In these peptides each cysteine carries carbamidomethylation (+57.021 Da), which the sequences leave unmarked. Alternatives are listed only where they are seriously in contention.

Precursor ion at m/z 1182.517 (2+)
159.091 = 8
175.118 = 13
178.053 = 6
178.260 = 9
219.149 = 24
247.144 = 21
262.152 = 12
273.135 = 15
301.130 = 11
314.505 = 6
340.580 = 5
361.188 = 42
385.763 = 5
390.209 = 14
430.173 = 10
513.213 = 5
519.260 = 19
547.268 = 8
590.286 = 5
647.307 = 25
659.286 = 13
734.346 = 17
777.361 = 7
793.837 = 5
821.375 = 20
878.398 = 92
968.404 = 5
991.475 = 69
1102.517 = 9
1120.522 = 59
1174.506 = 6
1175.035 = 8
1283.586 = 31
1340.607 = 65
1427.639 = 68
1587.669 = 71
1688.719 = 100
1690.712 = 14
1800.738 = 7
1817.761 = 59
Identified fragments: 175.118 (y1 +R) | 262.152 (y2 +S) | 390.209 (y3 +Q) | 590.286 (y5 +AE) | 647.307 (y6 +G) | 734.346 (y7 +S) | 821.375 (y8 +S) | 878.398 (y9 +G) | 991.475 (y10 +L) | 1120.522 (y11 +E) | 1283.586 (y12 +Y) | 1340.607 (y13 +G) | 1427.639 (y14 +S) | 1587.669 (y15 +C) | 1688.719 (y16 +T) | 1817.761 (y17 +E) | 247.144 (b2 +FV) | 361.188 (b3 +N) | 547.268 (b4 +W) | 777.361 (b6 +ET) | 1102.517 (y11-H2O) | 1800.738 (y17-NH3) | 659.286 (b5-NH3) | 219.149 (a2) | 273.135 (internal NW-CO) | 301.130 (internal NW) | 430.173 (internal NWE) | 159.091 (W immonium)
Call: FVNWETCSGYELGSSGAEQSR
Certainty: 99%
Other possibilities: none in contention
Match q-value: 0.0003 | Taxon: Mus musculus | Precursor neutral mass: 2363.019 Da

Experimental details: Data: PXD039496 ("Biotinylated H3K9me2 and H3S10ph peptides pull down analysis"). The sample derives from Mus musculus. Sample conditions: strain: EGFP-SSC cell line; material: spermatogonial stem cell lysate; treatment: H3K9me2 peptide bait; time: 48 h differentiation co-culture; extract: biotin-streptavidin peptide pull-down, on-bead digest. For digestion, trypsin was used. Acquired on Orbitrap Fusion Lumos. Note that fragments of known charge are reported as if singly charged.